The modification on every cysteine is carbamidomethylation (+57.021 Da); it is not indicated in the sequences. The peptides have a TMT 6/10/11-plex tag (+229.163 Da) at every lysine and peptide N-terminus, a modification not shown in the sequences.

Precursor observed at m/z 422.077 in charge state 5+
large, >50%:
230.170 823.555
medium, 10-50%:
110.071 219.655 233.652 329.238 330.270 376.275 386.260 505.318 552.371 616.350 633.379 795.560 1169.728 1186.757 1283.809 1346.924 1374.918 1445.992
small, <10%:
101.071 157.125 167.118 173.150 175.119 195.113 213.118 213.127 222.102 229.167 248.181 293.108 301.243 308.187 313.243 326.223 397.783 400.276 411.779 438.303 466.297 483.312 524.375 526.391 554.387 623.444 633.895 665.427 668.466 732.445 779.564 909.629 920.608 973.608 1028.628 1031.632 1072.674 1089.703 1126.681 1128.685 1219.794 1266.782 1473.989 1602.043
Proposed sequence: VHKPPKVQEK - very strong, 99%
Formula: C86[13C]16H172N20[15N]4O22; Calculated mass: 2105.3496 Da; Explained intensity: 82%; Bonds covered: 9 of 9; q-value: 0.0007; Source protein: Alpha-actinin-4 (ACTN4, O43707); Residues: 341-350; Taxon: Homo sapiens
Peak identities: 823.555 b3 | 230.170 tag ion | 1374.918 b6 | 1186.757 y6 | 110.071 imm H | 795.560 a3 | 329.238 b1 | 233.652 b2 2+ | 1283.809 y7 | 505.318 y2 | 376.275 y1 | 616.350 y3-NH3 | 1445.992 a7 | 552.371 int(KPP) | 633.379 y3 | 1346.924 a6 | 1169.728 y6-NH3 | 1473.989 b7 | 301.243 a1 | 1089.703 y5 | 466.297 b2 | 920.608 b4 | 909.629 int(KPPK) | 732.445 y4 | 1266.782 y7-NH3 | 1072.674 y5-NH3 | 1602.043 b8 | 554.387 int(PKV) | 308.187 y3-H2O 2+ | 195.113 int(PP) | 101.071 imm Q | 633.895 y7-NH3 2+ | 438.303 a2 | 167.118 int(PP-CO)

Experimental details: This one is from Homo sapiens. Digestion enzyme: trypsin. What were the spectra measured on? Q Exactive HF-X. These are deconvoluted peaks, so an ion of higher charge, the precursor included, can appear at its 1+ m/z.